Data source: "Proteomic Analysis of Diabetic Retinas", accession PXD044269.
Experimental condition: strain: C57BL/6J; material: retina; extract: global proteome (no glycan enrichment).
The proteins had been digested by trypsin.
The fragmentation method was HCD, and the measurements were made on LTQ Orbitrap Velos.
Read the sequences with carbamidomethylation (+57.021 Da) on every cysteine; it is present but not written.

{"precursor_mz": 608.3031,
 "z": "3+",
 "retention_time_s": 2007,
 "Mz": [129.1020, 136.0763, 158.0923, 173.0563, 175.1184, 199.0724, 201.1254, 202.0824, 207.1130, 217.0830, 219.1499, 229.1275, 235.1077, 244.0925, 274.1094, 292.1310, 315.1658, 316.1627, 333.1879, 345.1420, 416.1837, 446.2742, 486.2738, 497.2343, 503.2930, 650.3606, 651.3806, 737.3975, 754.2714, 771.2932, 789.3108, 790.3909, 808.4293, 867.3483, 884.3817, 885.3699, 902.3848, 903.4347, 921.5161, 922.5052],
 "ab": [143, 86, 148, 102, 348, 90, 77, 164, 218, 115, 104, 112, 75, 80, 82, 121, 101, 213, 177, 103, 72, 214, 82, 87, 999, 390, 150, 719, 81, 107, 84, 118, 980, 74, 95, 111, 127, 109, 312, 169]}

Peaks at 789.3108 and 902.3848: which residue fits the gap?
The residue matching the gap of 113.0740 is leucine or isoleucine (L/I), residue mass 113.0841.

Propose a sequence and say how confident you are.
GDTDQASNILASFGLSAR - 99%

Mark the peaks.
- y1, 175.1184
- y3, 333.1879
- y4, 446.2742
- y5, 503.2930
- y6, 650.3606
- y7, 737.3975
- y8, 808.4293
- y9, 921.5161
- b2, 173.0563
- b8, 789.3108
- b9, 902.3848
- y1-17, 158.0923
- y2-17, 229.1275
- y3-17, 316.1627
- y5-17, 486.2738
- b8-18, 771.2932
- b9-18, 884.3817
- b9-17, 885.3699
- internal-DT-18, 199.0724
- internal-LS, 201.1254
- internal-SN, 202.0824
- internal-SF-28, 207.1130
- internal-DT, 217.0830
- internal-SF, 235.1077
- internal-DQ, 244.0925
- internal-SFG, 292.1310
- internal-SNI, 315.1658
- internal-TDQ, 345.1420

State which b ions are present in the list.
b2, b8 and b9.

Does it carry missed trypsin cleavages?
None were missed.

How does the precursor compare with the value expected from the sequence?
m/z calculated: 608.3025. Resulting error: +1.0 ppm.